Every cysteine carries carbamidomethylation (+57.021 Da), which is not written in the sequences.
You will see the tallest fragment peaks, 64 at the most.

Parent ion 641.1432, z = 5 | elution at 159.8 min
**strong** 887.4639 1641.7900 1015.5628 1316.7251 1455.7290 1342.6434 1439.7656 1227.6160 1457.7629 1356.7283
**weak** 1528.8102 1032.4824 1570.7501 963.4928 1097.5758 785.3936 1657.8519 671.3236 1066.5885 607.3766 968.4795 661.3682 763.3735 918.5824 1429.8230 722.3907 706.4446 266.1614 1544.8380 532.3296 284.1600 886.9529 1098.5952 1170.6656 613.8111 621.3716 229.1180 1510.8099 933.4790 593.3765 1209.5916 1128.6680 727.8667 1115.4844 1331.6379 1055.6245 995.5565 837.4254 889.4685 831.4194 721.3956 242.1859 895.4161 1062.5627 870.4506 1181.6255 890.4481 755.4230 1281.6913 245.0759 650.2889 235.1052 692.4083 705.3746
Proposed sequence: HKELIALLHDGETAEDLSTLKPEELLMR
Certainty: 0.99
PTMs: none
Molecular formula: C140H233N37O46S
Mass error: +1.4 ppm
Cleavages seen: 16 of 27
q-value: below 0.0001
Measured neutral mass: 3200.680 Da
Stretches of unproven order: H1-K2, E3-I5, G11-E12, S18-L20, P22-E23, L25-R28
Fragment annotation:
887.4639 y7
1015.5628 y8
1316.7251 y11
1439.7656 b13-H2O
1457.7629 b13
1356.7283 b12
1528.8102 b14
1657.8519 b15
661.3682 y5
918.5824 b8
1429.8230 y12
266.1614 b2
1544.8380 y13
532.3296 y4
886.9529 b16^2
1170.6656 b10
621.3716 b5
229.1180 internal-DL
1510.8099 b14-H2O
593.3765 a5
1055.6245 b9
837.4254 y22^3
242.1859 internal-LK
870.4506 y7-NH3
245.0759 internal-ED
692.4083 b6

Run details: Organism: Schistosoma mansoni. Sample details: material: male posterior third (back end); time: adult, 45 days after mouse infection; sex: male. Proteins were cut into peptides with trypsin.